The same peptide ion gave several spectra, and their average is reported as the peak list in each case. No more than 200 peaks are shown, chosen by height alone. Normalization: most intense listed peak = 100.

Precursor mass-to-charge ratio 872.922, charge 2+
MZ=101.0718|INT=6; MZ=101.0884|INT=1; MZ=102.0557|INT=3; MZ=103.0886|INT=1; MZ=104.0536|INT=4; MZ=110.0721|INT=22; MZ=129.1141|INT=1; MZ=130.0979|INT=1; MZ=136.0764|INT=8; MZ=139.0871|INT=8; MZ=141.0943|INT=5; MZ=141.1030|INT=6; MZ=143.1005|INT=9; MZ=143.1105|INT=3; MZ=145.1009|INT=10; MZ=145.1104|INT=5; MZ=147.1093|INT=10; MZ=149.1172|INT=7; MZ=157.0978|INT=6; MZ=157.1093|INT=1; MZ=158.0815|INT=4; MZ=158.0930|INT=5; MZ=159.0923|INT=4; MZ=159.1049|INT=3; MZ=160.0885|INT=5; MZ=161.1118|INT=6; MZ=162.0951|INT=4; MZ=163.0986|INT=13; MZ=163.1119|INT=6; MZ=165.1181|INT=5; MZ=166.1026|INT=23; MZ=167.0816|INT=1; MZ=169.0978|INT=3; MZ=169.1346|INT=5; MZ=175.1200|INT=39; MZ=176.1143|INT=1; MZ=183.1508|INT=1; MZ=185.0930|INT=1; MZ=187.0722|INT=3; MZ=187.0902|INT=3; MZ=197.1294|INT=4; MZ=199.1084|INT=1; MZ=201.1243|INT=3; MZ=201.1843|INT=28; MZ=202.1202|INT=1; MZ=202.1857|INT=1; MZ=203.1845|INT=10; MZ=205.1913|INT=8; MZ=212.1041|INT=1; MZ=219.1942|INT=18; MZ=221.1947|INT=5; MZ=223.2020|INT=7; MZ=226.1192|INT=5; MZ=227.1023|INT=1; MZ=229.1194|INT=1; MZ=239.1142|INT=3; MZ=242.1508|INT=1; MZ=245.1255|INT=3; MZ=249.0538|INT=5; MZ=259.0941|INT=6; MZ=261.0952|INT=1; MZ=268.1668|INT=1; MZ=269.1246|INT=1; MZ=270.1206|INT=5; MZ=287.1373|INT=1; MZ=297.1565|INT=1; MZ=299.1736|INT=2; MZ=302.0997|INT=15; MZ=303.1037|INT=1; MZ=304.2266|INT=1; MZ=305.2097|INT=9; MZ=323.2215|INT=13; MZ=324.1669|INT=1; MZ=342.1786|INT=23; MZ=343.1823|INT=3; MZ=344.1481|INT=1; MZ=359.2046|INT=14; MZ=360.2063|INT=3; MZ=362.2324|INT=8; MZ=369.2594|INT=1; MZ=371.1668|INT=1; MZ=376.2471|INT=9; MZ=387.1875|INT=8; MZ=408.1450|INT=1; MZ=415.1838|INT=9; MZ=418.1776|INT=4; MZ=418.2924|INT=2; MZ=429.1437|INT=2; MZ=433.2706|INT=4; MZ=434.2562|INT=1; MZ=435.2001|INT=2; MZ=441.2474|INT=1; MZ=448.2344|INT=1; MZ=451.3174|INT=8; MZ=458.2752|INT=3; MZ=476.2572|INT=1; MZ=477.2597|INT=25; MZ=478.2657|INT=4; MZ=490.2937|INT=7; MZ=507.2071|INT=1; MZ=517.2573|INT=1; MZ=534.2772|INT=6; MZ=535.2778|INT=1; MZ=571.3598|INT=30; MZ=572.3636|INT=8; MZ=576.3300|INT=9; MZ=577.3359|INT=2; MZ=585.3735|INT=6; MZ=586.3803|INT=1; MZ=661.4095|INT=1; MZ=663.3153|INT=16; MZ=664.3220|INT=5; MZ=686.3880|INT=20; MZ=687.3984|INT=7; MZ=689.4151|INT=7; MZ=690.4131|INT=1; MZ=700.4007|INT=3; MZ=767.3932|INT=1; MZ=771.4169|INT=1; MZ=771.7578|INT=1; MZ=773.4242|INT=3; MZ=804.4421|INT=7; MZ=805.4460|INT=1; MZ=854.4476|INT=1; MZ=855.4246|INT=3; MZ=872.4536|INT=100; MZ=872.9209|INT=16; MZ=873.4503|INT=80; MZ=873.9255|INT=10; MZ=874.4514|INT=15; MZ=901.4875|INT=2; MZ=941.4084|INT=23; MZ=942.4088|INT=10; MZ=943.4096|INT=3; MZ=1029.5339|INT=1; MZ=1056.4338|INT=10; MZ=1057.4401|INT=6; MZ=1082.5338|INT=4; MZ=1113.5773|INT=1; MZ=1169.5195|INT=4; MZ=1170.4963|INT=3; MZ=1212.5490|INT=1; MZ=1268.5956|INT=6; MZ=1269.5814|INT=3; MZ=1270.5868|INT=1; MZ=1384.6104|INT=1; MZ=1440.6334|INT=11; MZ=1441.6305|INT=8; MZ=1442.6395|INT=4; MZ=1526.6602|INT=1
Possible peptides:
1. [iTRAQ8plex]-GDVLN[Deamidated]YDEVMER	99%
Modifications: an iTRAQ 8-plex tag on the N-terminus and deamidation on N5 | Monoisotopic mass: 1743.8292 Da | Protein match: Formate acetyltransferase 1 (pflB, P09373) | Location: 468-479 | Organism: Escherichia coli | Order not shown by the fragments: Y6-D7, M10-E11
Fragment annotation: 175.12 (y1), 477.26 (b2), 941.41 (y7), 663.32 (y5), 872.92 (precursor 2+), 942.41 (y7 M+1), 1056.43 (y8), 576.33 (b3), 305.21 (tag ion), 136.08 (imm Y), 362.23 (b1), 689.42 (b4), 804.44 (b5), 1057.44 (y8 M+1), 1268.60 (y10), 534.28 (y4), 664.32 (y5 M+1), 158.09 (y1-NH3), 1082.53 (b7), 418.18 (y3-NH3), 1169.52 (y9), 104.05 (imm M), 478.27 (b2 M+1), 102.06 (imm E), 1269.58 (y10 M+1), 943.41 (y7 M+2), 435.20 (y3), 577.34 (b3 M+1), 690.41 (b4 M+1), 535.28 (y4 M+1), 805.45 (b5 M+1), 408.15 (internal YDE), 287.14 (y2-NH3), 344.15 (internal DEV), 507.21 (internal LN[Deamidated]YD), 129.11 (imm R), 157.11 (y1-H2O), 1270.59 (y10 M+2)

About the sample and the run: Sample species: Escherichia coli. The spectra were recorded with HCD fragmentation.